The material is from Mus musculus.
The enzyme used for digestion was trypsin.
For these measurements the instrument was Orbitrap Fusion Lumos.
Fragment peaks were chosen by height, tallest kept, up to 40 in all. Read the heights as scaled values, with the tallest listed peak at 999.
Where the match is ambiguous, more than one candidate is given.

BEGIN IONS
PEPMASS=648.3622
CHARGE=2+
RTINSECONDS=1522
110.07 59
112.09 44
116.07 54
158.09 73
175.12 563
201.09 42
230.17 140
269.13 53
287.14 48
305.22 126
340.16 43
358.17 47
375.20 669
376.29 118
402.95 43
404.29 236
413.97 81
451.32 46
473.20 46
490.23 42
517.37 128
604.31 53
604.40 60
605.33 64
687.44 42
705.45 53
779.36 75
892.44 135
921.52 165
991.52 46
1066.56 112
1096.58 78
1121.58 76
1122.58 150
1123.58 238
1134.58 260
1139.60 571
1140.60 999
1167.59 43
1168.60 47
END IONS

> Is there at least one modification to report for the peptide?
Yes, report a TMTpro tag on the N-terminus.

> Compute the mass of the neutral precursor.
First m/z − 1.00728, then × 2: 1294.710 Da.

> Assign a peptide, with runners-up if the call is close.
(tmtpro)-VISTTDAER
Estimated confidence: high
Other contenders: none in contention

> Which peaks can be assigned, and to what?
375.20,y_3
175.12,y_1
404.29,b_1
921.52,b_6
892.44,y_8
517.37,b_2
305.22,intact tag
779.36,y_7
158.09,y_1-NH3
604.40,b_3
705.45,b_4
287.14,y_2-NH3
358.17,y_3-NH3
473.20,y_4-NH3
112.09,imm R-NH3
201.09,int(AE)
490.23,y_4
687.44,b_4-H2O

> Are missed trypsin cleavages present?
No missed cleavages.